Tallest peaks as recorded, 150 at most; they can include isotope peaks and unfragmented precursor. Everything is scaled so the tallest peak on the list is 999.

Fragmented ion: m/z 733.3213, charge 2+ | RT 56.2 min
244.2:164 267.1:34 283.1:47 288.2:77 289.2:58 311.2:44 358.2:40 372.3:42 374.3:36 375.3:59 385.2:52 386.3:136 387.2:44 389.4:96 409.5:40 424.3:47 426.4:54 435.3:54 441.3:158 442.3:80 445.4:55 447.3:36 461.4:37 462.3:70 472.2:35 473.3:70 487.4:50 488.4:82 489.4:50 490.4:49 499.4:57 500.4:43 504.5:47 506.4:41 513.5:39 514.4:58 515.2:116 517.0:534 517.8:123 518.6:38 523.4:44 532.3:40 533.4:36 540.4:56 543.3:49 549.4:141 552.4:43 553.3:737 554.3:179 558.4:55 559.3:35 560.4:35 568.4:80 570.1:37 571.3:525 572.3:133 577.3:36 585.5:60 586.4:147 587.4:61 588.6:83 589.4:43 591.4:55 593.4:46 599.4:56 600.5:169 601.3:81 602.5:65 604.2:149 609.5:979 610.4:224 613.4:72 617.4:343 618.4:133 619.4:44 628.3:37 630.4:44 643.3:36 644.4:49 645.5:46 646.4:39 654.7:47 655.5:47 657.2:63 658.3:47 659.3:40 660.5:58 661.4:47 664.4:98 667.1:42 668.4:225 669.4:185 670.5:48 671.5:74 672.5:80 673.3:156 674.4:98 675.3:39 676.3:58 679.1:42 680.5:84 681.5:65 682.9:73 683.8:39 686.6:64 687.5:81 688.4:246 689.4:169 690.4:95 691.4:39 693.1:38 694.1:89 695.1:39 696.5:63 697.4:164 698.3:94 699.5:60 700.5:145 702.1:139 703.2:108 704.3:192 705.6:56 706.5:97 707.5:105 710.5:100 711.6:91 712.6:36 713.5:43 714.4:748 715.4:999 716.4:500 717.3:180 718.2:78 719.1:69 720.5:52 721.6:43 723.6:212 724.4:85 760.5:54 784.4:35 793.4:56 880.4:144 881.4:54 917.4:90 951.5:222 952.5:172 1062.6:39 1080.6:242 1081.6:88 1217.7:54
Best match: TFHEASEDC[+71.0371]ISR [probable, 90%]
Explained intensity: 20% | Observed mass: 1464.628 Da | Stretches of unproven order: T1-F2, I10-R12
Assignments:
mz,ion
375.3,y3
549.4,y4
664.4,y5
793.4,y6
880.4,y7
951.5,y8
1080.6,y9
609.5,y10++
386.3,b3
515.2,b4
586.4,b5
673.3,b6
917.4,b8
244.2,y2-H2O
568.4,b5-H2O
784.4,b7-H2O
558.4,a5
387.2,b3 iso1
587.4,b5 iso1
881.4,y7 iso1
952.5,y8 iso1
1081.6,y9 iso1

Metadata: The sample was taken from Homo sapiens. 100 µg protein extract separated on 10% SDS-PAGE; each lane cut into 22 bands, in-gel trypsin digestion; label-free LC-MS/MS on LTQ or LTQ Orbitrap Velos. Sample details: material: carotid atherosclerotic plaque tissue; clinical group: carotid atherosclerosis; method: SDS-PAGE in-gel tryptic digest, label-free LC-MS/MS; fraction: gel band 22. Digestion protease: trypsin. The fragments were produced by CID. Expect fragment mass errors of up to 0.5 m/z.